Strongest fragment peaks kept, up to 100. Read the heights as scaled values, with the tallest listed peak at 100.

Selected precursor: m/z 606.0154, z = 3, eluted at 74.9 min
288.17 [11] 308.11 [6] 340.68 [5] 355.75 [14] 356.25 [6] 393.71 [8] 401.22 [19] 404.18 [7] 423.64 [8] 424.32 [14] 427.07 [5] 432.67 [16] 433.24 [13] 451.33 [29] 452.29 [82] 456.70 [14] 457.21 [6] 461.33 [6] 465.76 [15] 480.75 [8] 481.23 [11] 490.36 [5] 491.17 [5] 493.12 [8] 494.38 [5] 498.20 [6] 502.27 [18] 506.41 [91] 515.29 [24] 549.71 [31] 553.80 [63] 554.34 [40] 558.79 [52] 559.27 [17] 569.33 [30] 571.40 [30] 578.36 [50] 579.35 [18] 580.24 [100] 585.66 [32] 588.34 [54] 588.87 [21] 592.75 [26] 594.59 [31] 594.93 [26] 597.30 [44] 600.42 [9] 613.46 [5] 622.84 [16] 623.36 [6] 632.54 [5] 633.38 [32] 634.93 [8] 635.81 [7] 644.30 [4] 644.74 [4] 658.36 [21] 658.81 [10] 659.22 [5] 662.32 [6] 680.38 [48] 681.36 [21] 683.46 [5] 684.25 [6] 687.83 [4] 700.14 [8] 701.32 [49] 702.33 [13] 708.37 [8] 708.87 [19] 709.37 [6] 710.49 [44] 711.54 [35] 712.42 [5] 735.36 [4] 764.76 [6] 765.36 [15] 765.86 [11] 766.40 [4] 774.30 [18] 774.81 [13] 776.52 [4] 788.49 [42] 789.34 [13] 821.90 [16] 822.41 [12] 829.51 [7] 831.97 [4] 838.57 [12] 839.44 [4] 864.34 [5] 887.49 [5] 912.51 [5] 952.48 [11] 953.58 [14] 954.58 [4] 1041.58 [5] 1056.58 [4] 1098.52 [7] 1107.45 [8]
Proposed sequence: [+304.2071]-VEM[+15.9949]PSNQPIVLLR (90%)
Elemental formula: C74[13C]7H139N19[15N]2O23S | Precursor mass error: -0.3 ppm | Share of listed intensity explained: 22% | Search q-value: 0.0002 | Neutral mass: 1815.024 Da | Order not shown by the fragments: E2-M3, P4-S5
Labelled peaks:
- y2, 288.17
- y3, 401.22
- y5, 613.46
- y6, 710.49
- y6 2+, 355.75
- y7, 838.57
- y8, 952.48
- y10 2+, 569.33
- b1, 404.18
- b3, 680.38
- b5, 864.34
- b7 2+, 553.80
- b9 2+, 658.81
- b10 2+, 708.87
- b11 2+, 765.36
- b12 2+, 821.90
- b2-H2O, 515.29
- b3-H2O, 662.32
- b6-H2O 2+, 480.75
- b3 isotope, 681.36
- y7 isotope, 839.44

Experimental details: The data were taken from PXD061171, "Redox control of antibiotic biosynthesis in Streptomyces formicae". The origin of the sample is Streptomyces formicae. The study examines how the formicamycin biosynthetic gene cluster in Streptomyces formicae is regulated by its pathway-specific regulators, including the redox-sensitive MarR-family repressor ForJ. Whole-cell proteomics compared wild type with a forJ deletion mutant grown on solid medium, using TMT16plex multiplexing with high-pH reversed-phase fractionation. Digest: trypsin. Instrument = Orbitrap Eclipse; fragmentation = CID. Fragment m/z values are accurate only to about 0.5.